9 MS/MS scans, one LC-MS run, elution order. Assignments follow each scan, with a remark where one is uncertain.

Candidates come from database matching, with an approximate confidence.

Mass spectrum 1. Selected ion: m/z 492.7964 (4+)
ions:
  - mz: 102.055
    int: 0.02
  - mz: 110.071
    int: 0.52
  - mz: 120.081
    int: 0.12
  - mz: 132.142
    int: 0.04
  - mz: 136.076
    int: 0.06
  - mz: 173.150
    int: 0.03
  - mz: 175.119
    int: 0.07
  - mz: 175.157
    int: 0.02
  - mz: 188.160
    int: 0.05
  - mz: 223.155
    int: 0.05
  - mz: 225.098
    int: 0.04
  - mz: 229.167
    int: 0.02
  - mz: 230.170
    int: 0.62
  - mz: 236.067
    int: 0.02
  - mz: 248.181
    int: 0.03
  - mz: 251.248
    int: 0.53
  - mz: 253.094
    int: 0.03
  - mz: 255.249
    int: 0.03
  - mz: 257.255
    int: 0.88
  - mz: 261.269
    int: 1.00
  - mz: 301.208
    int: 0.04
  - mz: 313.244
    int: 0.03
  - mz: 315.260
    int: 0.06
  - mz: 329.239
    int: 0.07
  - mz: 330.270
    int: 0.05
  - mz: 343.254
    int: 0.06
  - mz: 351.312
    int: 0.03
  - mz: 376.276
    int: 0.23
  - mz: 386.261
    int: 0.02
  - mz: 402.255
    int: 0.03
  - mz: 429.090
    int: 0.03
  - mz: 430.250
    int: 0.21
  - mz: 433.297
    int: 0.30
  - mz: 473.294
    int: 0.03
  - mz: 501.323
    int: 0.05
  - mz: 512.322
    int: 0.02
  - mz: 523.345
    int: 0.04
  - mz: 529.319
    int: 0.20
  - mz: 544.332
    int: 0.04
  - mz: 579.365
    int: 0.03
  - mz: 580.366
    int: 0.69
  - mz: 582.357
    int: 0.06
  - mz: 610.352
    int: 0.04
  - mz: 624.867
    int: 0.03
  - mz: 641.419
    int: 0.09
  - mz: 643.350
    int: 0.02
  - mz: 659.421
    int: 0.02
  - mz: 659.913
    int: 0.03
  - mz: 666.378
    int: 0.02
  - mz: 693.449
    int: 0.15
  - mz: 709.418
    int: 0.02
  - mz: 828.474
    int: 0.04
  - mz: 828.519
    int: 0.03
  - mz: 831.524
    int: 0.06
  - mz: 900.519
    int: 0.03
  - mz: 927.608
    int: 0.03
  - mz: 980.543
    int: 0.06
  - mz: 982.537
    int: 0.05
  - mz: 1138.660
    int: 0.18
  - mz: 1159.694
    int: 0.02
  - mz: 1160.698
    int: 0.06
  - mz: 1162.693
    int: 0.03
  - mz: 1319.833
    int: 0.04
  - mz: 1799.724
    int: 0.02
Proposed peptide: no peptide assigned

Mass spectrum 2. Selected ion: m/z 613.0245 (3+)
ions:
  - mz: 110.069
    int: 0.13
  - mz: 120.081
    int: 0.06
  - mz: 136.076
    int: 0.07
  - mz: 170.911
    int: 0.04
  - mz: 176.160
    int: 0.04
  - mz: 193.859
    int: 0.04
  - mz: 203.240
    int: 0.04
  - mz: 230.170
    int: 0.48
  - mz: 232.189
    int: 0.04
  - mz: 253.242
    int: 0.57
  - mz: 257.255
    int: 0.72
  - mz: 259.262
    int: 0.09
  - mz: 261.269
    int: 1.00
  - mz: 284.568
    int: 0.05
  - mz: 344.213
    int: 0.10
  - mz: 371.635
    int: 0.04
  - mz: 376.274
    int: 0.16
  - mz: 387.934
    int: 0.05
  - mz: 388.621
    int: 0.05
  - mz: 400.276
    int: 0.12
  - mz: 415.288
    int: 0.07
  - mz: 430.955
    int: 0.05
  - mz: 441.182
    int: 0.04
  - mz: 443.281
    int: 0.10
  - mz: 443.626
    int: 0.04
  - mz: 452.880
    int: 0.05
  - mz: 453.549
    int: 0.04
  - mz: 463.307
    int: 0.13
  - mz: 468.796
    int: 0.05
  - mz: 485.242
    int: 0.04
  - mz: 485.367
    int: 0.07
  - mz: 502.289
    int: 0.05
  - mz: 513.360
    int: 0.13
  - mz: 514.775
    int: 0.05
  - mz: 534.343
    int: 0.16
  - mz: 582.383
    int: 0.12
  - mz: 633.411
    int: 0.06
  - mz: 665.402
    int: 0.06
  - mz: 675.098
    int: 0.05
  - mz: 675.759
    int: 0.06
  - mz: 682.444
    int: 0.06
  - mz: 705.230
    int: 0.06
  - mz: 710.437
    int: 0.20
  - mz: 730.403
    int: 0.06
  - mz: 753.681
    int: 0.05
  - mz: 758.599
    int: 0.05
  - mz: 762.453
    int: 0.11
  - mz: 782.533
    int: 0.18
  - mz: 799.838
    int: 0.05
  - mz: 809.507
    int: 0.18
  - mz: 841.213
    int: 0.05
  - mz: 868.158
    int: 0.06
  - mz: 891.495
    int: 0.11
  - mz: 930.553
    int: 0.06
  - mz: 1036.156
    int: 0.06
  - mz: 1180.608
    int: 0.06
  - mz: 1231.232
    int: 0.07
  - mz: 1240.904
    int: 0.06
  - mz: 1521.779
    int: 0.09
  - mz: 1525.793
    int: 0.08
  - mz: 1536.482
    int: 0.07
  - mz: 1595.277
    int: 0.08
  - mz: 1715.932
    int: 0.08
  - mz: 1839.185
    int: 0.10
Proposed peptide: (+229.16)-VAIS(-18.01)QVHEEVASK(+229.16)
How sure: good, 90%
Chemical formula: C76[13C]8H139N19[15N]2O24
Order taken from the database: V1-A2
Peak identities: [(110.069, "imm. H"), (230.170, "cleaved tag"), (376.274, "y1"), (400.276, "b2"), (463.307, "y2"), (485.367, "a3"), (513.360, "b3"), (534.343, "y3"), (582.383, "b4"), (633.411, "y4"), (682.444, "a5"), (710.437, "b5"), (762.453, "y5"), (809.507, "b6"), (891.495, "y6")]

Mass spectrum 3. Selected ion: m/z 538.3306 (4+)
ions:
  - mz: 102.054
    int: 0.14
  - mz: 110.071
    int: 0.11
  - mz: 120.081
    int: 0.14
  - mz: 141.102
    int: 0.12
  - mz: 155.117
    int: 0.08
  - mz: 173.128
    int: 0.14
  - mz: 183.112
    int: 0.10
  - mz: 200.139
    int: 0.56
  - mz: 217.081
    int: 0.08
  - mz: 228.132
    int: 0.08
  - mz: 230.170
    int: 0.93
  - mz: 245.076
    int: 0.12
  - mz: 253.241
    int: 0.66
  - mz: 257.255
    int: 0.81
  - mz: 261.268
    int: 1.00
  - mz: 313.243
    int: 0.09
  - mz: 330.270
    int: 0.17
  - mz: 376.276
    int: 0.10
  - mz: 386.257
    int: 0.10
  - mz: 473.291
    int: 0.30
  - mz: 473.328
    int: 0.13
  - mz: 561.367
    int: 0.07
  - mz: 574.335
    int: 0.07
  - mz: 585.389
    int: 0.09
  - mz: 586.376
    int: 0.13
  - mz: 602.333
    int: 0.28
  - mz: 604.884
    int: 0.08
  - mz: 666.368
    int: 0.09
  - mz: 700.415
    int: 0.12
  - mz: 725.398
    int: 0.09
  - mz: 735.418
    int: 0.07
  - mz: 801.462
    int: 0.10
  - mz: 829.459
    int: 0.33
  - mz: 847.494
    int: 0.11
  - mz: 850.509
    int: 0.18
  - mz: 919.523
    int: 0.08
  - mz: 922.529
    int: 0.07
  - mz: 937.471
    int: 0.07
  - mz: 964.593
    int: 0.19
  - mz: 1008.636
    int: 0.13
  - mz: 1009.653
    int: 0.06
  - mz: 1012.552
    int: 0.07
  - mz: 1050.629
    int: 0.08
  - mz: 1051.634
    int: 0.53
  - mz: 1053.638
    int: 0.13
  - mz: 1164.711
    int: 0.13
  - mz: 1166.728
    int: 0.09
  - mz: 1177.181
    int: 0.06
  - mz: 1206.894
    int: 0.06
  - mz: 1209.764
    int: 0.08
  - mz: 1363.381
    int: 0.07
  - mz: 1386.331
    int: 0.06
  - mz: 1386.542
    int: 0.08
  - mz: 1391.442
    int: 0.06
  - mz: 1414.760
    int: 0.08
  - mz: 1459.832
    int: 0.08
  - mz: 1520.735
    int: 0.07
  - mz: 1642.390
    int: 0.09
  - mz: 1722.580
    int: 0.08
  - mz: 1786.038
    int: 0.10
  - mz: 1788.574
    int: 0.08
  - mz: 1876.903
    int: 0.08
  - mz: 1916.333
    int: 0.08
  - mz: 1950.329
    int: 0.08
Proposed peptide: NLK(+229.16)DELSLSSTK(+229.16)K(+229.16)
How sure: firm, 98%
Chemical formula: C86[13C]12H171N20[15N]3O29
Order taken from the database: N1-L2, S9-K12
Peak identities: [(102.054, "imm. E"), (200.139, "a2"), (228.132, "b2"), (230.170, "cleaved tag"), (376.276, "y1"), (561.367, "y6^2+"), (585.389, "b3"), (604.884, "y7^2+"), (700.415, "b4"), (801.462, "a5"), (829.459, "b5"), (1008.636, "y5"), (1012.552, "b7-17")]

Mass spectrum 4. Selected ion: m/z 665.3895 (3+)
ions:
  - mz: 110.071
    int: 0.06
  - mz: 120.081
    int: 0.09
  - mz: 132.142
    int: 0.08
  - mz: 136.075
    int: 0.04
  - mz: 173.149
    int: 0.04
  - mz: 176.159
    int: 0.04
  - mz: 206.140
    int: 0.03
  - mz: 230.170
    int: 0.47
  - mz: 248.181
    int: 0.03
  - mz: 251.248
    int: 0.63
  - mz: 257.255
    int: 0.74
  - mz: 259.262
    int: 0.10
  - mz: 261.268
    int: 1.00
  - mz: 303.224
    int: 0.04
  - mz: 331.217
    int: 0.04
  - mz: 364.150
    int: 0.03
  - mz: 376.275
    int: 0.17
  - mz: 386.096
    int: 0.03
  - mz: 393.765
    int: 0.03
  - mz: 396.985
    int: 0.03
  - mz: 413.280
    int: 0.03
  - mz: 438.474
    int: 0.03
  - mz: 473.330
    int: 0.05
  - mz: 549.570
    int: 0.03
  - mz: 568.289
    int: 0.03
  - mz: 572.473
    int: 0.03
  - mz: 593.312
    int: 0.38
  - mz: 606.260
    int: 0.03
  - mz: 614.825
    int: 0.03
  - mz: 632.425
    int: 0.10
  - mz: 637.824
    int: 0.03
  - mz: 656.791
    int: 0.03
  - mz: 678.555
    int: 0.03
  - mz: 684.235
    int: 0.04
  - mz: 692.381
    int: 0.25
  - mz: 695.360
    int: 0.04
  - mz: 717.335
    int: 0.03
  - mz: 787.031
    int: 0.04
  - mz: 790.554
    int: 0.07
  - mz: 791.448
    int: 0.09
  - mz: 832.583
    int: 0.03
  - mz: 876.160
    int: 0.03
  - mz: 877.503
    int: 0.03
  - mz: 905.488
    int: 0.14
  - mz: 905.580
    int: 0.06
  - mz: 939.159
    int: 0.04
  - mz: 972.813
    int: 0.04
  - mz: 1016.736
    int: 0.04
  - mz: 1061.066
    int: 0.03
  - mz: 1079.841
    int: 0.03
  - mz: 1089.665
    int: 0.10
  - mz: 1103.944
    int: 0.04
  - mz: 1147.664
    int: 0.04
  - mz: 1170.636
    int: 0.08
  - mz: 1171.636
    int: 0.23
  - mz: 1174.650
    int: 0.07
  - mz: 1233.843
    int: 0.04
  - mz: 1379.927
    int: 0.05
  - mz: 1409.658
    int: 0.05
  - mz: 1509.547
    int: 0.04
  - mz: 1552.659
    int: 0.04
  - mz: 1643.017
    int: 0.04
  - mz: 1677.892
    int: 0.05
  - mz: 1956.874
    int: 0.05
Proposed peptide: (+229.16)-TFDVVNPSN(+0.98)GK(+229.16)K(+229.16)
How sure: good, 90%
Chemical formula: C81[13C]12H151N18[15N]3O26
Order taken from the database: F2-D3, P7-S8, G10-K11
Peak identities: [(120.081, "imm. F"), (230.170, "cleaved tag"), (303.224, "a1"), (331.217, "b1"), (376.275, "y1"), (593.312, "b3"), (692.381, "b4"), (790.554, "y3"), (791.448, "b5"), (905.488, "b6"), (905.580, "y4"), (1089.665, "y6")]

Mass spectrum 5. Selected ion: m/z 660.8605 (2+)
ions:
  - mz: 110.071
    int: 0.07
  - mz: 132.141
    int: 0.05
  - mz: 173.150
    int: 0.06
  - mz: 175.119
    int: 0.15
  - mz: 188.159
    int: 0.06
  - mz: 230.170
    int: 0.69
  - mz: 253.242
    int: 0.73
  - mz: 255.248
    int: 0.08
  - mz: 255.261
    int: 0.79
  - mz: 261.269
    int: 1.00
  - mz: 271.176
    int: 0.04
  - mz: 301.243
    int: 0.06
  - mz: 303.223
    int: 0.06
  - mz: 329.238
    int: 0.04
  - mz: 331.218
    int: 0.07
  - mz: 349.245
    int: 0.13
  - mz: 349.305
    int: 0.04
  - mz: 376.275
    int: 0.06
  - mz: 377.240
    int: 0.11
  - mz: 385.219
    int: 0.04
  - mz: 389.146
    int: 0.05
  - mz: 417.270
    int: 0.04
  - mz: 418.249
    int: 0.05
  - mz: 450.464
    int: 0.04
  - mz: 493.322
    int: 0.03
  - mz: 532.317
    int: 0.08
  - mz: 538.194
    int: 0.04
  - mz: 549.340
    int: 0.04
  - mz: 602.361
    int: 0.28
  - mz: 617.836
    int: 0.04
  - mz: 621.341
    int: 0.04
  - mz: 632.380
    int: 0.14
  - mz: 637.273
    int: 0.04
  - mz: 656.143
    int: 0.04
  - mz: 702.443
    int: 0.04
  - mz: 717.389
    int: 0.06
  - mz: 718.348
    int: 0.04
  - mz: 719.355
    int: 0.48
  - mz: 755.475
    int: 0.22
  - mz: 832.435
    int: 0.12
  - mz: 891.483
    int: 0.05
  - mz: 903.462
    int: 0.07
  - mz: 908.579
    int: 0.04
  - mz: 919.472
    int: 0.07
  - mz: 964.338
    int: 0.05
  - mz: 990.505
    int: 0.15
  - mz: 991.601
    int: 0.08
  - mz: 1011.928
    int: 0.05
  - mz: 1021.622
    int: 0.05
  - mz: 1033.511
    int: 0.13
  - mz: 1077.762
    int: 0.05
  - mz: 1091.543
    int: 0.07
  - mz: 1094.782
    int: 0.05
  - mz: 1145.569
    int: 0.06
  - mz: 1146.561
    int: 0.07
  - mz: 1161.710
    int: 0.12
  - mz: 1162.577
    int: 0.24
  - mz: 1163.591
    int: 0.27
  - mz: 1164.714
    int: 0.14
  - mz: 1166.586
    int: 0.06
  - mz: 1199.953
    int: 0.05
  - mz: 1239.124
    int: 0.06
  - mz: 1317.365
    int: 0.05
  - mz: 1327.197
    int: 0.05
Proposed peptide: (+229.16)-TSWDLSNIR
How sure: firm, 99%
Chemical formula: C55[13C]4H94N15[15N]O18
Order taken from the database: none
Peak identities: [(175.119, "y1"), (230.170, "cleaved tag"), (271.176, "y2-17"), (303.223, "a1"), (331.218, "b1"), (385.219, "y3-17"), (389.146, "SWD internal"), (418.249, "b2"), (602.361, "y5"), (717.389, "y6"), (719.355, "b4"), (832.435, "b5"), (903.462, "y7"), (919.472, "b6"), (990.505, "y8"), (1033.511, "b7")]

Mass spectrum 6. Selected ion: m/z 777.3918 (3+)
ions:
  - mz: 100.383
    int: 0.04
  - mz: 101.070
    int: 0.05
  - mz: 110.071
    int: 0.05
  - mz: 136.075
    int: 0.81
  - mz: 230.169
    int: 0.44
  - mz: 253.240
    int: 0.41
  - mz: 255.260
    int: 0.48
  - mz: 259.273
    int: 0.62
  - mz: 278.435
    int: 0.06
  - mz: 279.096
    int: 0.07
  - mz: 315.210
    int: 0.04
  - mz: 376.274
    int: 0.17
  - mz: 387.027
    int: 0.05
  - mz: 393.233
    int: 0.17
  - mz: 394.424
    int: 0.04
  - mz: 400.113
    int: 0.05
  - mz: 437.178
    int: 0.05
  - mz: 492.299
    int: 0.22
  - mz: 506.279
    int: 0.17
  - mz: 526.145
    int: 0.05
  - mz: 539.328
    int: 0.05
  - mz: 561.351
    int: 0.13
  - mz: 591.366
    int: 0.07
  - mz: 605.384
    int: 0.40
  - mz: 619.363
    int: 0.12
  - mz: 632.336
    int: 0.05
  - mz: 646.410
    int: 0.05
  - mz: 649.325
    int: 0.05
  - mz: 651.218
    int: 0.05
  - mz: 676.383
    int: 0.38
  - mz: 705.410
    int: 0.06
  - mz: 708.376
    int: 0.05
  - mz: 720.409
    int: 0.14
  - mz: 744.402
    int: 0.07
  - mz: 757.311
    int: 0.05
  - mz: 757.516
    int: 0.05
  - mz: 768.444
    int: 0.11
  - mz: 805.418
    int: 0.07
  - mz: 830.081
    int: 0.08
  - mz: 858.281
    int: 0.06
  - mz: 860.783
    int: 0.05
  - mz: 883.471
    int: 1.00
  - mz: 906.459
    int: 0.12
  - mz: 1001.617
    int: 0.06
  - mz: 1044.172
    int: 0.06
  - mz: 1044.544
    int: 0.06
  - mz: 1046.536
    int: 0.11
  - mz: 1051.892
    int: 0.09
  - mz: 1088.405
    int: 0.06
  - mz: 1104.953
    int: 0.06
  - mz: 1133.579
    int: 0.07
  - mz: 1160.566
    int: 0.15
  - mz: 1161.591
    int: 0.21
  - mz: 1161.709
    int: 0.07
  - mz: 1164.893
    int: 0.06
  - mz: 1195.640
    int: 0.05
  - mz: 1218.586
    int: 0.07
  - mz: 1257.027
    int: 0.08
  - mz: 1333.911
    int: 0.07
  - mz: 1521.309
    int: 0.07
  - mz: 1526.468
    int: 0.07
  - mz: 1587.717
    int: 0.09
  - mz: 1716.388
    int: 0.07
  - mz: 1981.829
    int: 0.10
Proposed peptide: (+229.16)-YVLYDYNYTTEN(+0.98)GQK(+229.16)
How sure: firm, 99%
Chemical formula: C101[13C]8H158N20[15N]2O34
Order taken from the database: Y8-T9, G13-Q14
Peak identities: [(101.070, "imm. Q"), (136.075, "imm. Y"), (230.169, "cleaved tag"), (279.096, "YD internal"), (376.274, "y1"), (393.233, "b1"), (492.299, "b2"), (561.351, "y3"), (605.384, "b3"), (676.383, "y4"), (768.444, "b4"), (805.418, "y5"), (883.471, "b5"), (906.459, "y6"), (1046.536, "b6"), (1160.566, "b7")]

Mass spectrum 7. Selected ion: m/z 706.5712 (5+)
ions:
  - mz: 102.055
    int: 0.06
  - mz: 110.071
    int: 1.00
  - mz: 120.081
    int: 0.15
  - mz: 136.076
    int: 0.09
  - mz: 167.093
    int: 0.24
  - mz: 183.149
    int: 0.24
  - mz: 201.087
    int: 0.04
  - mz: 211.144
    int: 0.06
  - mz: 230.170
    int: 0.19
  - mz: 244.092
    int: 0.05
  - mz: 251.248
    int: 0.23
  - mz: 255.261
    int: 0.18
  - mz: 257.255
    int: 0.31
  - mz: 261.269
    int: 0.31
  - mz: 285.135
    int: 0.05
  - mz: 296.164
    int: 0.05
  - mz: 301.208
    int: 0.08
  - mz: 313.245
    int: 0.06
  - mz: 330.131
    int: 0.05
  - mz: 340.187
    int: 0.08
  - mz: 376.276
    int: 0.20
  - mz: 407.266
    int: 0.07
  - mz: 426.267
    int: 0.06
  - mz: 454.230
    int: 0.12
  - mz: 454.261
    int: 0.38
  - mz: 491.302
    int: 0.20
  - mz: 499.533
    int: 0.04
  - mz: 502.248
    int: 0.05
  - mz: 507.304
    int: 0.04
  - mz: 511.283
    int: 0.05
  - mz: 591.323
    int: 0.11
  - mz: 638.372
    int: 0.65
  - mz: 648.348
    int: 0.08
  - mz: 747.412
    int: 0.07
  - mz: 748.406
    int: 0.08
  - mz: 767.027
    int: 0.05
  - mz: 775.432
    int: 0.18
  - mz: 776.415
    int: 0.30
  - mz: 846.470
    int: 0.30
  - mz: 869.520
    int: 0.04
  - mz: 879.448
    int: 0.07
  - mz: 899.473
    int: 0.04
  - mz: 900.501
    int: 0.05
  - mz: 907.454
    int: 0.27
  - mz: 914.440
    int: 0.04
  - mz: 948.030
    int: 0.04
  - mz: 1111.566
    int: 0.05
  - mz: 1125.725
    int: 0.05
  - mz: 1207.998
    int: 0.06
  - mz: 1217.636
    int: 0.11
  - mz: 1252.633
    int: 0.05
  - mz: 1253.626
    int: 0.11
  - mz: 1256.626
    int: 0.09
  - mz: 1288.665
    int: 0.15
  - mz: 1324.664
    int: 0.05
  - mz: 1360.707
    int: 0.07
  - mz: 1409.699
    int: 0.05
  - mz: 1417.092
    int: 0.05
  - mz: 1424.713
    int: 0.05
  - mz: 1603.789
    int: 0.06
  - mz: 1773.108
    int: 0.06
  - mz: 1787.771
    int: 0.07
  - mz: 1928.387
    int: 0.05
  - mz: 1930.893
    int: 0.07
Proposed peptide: (+229.16)-SHH(+57.02)VAFSAELTHPIENIAAEEIAHFDK(+229.16)
How sure: speculative, 20%
Lower-ranked matches: (+229.16)-SH(+57.02)HVAFSAELTHPIENIAAEEIAHFDK(+229.16) [speculative, 10%]; (+229.16)-SHHVAFSAELTH(+57.02)PIENIAAEEIAHFDK(+229.16) [speculative, 5%]; none of these [fair, 65%]
Peak identities (best match): [(102.055, "imm. E"), (110.071, "imm. H"), (120.081, "imm. F"), (183.149, "PI-28 internal"), (201.087, "AE internal"), (211.144, "PI internal"), (230.170, "cleaved tag"), (244.092, "EN internal"), (285.135, "HF internal"), (330.131, "AEE internal"), (340.187, "PIE internal"), (376.276, "y1"), (426.267, "a2"), (454.230, "PIEN internal"), (454.261, "b2"), (491.302, "y2"), (638.372, "y3"), (648.348, "b3"), (747.412, "b4"), (775.432, "y4"), (846.470, "y5"), (1217.636, "y8"), (1252.633, "b9"), (1288.665, "y9")]

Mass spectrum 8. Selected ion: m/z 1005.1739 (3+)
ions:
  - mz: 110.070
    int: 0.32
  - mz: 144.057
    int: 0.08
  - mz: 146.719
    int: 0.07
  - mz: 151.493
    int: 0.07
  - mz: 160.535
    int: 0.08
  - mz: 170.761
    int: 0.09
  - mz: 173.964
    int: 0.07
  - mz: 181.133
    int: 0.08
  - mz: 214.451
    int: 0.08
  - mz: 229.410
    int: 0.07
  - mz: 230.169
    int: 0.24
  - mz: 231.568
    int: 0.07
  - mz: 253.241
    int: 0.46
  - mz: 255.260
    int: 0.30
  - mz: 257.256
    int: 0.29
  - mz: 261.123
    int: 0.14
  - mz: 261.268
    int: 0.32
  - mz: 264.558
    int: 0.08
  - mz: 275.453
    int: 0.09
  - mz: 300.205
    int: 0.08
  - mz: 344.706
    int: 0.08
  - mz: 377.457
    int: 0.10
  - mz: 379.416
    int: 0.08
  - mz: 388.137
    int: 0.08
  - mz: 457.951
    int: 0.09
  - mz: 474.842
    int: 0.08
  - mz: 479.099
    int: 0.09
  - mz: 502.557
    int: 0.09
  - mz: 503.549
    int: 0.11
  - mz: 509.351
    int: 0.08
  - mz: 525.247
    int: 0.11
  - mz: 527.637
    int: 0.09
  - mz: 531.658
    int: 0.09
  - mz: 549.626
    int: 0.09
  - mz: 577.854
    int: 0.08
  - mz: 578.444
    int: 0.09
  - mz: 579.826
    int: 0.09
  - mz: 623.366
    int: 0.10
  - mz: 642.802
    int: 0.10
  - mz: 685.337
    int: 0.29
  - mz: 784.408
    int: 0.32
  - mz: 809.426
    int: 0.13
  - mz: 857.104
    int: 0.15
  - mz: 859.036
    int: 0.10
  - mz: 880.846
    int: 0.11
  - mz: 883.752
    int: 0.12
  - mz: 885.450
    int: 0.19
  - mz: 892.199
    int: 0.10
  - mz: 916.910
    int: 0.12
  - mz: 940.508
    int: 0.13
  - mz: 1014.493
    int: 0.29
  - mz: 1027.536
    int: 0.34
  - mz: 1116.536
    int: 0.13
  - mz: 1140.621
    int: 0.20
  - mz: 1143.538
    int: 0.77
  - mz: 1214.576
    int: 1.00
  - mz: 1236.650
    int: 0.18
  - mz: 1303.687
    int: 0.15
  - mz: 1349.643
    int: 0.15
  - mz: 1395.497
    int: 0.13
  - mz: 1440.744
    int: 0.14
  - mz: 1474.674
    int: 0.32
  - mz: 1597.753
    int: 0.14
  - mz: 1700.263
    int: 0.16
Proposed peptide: unknown

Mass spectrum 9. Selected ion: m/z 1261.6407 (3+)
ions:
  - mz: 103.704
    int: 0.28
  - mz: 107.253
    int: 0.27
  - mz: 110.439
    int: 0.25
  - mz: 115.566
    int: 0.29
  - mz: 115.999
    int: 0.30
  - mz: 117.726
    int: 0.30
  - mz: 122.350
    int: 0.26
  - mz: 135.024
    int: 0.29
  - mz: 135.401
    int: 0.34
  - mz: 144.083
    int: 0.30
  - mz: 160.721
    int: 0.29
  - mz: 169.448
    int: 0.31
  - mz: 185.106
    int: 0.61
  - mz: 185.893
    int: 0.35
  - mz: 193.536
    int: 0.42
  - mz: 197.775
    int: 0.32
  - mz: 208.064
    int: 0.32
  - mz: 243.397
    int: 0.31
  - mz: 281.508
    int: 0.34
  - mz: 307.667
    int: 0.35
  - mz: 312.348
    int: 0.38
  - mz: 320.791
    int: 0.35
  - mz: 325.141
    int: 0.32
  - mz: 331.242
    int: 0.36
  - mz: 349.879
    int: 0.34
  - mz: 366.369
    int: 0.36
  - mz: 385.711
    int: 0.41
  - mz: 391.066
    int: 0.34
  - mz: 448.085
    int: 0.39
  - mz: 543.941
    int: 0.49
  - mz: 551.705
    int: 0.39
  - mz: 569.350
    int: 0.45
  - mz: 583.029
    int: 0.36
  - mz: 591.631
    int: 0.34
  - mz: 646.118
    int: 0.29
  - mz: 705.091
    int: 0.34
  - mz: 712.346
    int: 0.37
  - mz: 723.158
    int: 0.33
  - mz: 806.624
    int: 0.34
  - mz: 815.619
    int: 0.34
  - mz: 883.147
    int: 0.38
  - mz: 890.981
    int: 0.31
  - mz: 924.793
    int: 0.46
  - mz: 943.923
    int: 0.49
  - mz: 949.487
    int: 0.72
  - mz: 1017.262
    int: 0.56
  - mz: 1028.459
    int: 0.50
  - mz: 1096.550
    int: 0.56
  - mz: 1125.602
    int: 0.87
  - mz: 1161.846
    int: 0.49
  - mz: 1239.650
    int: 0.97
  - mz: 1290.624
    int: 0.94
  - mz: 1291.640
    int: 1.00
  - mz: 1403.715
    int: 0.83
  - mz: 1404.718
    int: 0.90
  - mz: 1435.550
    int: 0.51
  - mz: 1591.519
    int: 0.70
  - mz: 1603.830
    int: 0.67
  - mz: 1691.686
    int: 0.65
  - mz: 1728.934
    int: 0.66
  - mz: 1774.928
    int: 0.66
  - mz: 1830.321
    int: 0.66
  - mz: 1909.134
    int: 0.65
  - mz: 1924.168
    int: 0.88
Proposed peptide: (+229.16)-LPEVNSQQNPQDDSEVAVSIIGHFYAMQPAIR
How sure: good, 90%
Chemical formula: C163[13C]4H261N44[15N]O53S
Order taken from the database: L1-E3, V4-Q8, P10-V18, S19-I20, G22-H23, Y25-R32
Peak identities: [(569.350, "b3"), (949.487, "y8"), (1096.550, "y9"), (1125.602, "b8"), (1239.650, "b9"), (1290.624, "y11"), (1403.715, "y12"), (1404.718, "y12 iso1"), (1603.830, "y14")]

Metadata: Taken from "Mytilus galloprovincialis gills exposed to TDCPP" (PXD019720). Taxonomy: Mytilus galloprovincialis. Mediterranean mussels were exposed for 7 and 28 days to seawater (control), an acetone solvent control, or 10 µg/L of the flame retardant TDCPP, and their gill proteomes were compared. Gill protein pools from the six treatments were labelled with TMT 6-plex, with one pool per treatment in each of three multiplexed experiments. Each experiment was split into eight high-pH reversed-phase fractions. The sample: run type: fraction series; material: gills; mixed conditions: control, solvent control (acetone) and TDCPP 10 µg/L at 7 and 28 days; extract: high pH reversed-phase peptide fraction; fraction: fraction 6. Cleaved with trypsin. The mass spectrometer used for acquisition was LTQ Orbitrap Elite.